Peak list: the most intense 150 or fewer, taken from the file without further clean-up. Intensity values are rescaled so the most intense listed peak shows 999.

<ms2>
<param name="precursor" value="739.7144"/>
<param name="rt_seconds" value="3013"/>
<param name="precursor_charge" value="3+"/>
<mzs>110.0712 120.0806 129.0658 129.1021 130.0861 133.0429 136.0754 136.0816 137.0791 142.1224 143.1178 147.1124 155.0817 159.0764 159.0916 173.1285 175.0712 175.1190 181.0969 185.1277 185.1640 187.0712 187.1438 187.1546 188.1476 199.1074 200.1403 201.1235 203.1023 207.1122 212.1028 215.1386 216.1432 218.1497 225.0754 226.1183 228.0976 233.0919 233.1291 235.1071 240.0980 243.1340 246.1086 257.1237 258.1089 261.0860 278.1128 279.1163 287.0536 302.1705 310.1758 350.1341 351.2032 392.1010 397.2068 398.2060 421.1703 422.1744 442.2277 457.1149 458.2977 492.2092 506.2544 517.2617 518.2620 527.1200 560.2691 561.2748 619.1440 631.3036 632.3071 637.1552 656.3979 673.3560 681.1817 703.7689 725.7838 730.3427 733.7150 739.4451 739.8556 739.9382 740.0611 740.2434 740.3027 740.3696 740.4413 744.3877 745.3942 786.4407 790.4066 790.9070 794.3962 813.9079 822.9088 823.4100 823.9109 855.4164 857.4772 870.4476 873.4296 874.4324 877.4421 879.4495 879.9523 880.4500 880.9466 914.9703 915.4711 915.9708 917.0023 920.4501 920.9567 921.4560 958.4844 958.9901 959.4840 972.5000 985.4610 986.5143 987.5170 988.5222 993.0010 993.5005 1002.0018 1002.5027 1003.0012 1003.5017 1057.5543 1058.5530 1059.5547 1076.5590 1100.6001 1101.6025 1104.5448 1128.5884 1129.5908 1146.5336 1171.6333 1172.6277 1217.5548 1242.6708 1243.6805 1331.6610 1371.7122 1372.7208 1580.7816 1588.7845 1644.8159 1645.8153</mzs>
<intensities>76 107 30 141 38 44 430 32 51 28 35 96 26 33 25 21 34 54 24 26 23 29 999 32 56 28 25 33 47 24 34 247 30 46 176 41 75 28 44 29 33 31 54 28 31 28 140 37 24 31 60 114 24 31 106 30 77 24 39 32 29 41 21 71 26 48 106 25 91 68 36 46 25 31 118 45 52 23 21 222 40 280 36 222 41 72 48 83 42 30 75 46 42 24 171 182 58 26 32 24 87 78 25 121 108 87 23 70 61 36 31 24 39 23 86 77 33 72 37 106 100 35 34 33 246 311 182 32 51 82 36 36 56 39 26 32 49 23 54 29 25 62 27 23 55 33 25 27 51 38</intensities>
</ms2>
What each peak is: 147.1124 y(1)+, 310.1758 y(2)+, 397.2068 y(3)+, 199.1074 y(3)++, 560.2691 y(4)+, 673.3560 y(5)+, 786.4407 y(6)+, 857.4772 y(7)+, 972.5000 y(8)+, 1100.6001 y(9)+, 1171.6333 y(10)+, 1242.6708 y(11)+, 1371.7122 y(12)+, 794.3962 y(14)++, 1644.8159 y(15)+, 822.9088 y(15)++, 879.4495 y(16)++, 914.9703 y(17)++, 958.4844 y(18)++, 1002.0018 y(19)++, 215.1386 b(2)+, 302.1705 b(3)+, 129.1021 y(1)-H2O+, 130.0861 y(1)-NH3+, 813.9079 y(15)-H2O++, 870.4476 y(16)-H2O++, 993.0010 y(19)-H2O++, 442.2277 b(5)-H2O+, 187.1438 a(2)+, 733.7150 prec-H2O+++, 159.0764 int SA, 173.1285 int LS-CO, 175.0712 int SS, 185.1277 int AL, 187.0712 int DA, 200.1403 int AK, 201.1235 int LS, 228.0976 int SSA-H2O, 246.1086 int SSA, 136.0754 immonium Y, 137.0791 immonium Y isotope, 188.1476 a(2)+ isotope, 216.1432 b(2)+ isotope, 398.2060 y(3)+ isotope, 561.2748 y(4)+ isotope, 823.4100 y(15)++ isotope, 823.9109 y(15)++ 2nd isotope, 879.9523 y(16)++ isotope, 880.4500 y(16)++ 2nd isotope, 880.9466 y(16)++ 3rd isotope, 915.4711 y(17)++ isotope, 915.9708 y(17)++ 2nd isotope, 958.9901 y(18)++ isotope, 959.4840 y(18)++ 2nd isotope, 993.5005 y(19)-H2O++ isotope, 1002.5027 y(19)++ isotope, 1003.0012 y(19)++ 2nd isotope, 1003.5017 y(19)++ 3rd isotope, 1101.6025 y(9)+ isotope, 1172.6277 y(10)+ isotope, 1243.6805 y(11)+ isotope, 1372.7208 y(12)+ isotope, 1645.8153 y(15)+ isotope
Top candidate: TLSSALGSEEAAKDALIYSYK - confident
Modifications: none; Precursor mass error: +0.1 ppm; Share of listed intensity explained: 54%; Backbone bonds with an ion: 18 of 20; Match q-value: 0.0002; Neutral mass: 2216.121 Da; Order not shown by the fragments: T1-L2, S8-E9

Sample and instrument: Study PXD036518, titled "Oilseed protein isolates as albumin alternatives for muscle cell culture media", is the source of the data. Recorded for this sample: organism: Brassica napus; material: rapeseed protein isolate; extract: alkaline extraction, acid precipitation, soluble at pH 7.2, ultrafiltration 3 kDa. Protease: trypsin. Spectra were acquired by HCD fragmentation; the instrument was Orbitrap Exploris 480.